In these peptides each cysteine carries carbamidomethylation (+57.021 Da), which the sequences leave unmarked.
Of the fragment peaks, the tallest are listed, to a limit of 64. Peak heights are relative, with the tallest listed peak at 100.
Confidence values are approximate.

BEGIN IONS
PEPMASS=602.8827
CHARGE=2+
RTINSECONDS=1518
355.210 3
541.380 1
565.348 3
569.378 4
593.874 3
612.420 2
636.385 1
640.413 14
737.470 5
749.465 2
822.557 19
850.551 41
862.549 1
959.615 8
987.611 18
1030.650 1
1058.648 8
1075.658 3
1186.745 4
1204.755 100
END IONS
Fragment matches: 355.210 (y3+ +HAK) | 565.348 (y5+ +PL) | 636.385 (y6+ +A) | 749.465 (y7+ +L) | 862.549 (y8+ +I) | 569.378 (b5+) | 640.413 (b6+ +A) | 737.470 (b7+ +P) | 850.551 (b8+ +L) | 987.611 (b9+ +H) | 1058.648 (b10+ +A) | 541.380 (a5+) | 612.420 (a6+) | 822.557 (a8+) | 959.615 (a9+) | 1030.650 (a10+) | 593.874 (p-H2O++) | 1204.755 (p+)
Candidates:
1. SRVILAPLHAK [firm, 99%]
Mods: none; Theoretical neutral mass: 1203.7452 Da; Mass error: +4.7 ppm; Share of listed intensity explained: 97%; Bond coverage: 8 of 10; From protein: DUF3467 domain-containing protein (D1631_16835, A0A3M7L7V4); Residues: 56-66; Species: Chryseobacterium nematophagum; Precursor neutral mass: 1203.751 Da; Order not shown by the fragments: S1-V3

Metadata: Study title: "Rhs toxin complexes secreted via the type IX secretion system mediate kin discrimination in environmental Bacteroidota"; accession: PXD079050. The sample originates from Chryseobacterium nematophagum. Recorded for this sample: material: culture supernatant (secreted proteins); time: overnight culture; extract: TCA precipitation. The proteins had been digested by trypsin. The measurements were made on timsTOF HT.